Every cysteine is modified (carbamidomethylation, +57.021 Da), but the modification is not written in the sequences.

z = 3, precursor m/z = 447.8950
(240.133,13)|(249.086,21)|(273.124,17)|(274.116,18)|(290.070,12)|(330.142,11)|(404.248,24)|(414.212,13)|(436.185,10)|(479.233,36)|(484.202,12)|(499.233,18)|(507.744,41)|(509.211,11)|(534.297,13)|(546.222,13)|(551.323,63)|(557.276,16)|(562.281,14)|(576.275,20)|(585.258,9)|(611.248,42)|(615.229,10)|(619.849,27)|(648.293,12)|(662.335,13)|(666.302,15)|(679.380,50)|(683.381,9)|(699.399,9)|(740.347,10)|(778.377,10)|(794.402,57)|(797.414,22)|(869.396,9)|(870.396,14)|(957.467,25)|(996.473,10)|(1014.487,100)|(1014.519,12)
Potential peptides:
#1 LDVGYDQFKEK - almost certain
PTMs: none
Precursor error: +1.4 ppm
Explained intensity: 52%
Backbone bonds with an ion: 7 of 10
Neutral mass: 1340.663 Da
Order not shown by the fragments: L1-D2, K9-K11
Peak labels:
  1014.487 y8
  551.323 y4
  794.402 y6
  679.380 y5
  507.744 y8^2+
  479.233 y7^2+
  957.467 y7
  404.248 y3
  499.233 y8-17^2+
  557.276 y9^2+
  534.297 y4-17
  996.473 y8-18

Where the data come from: Material from Flavobacterium johnsoniae was analysed. Conditions of this sample: medium: CYE medium. Enzymatic digestion was performed using trypsin. The instrument was timsTOF Pro.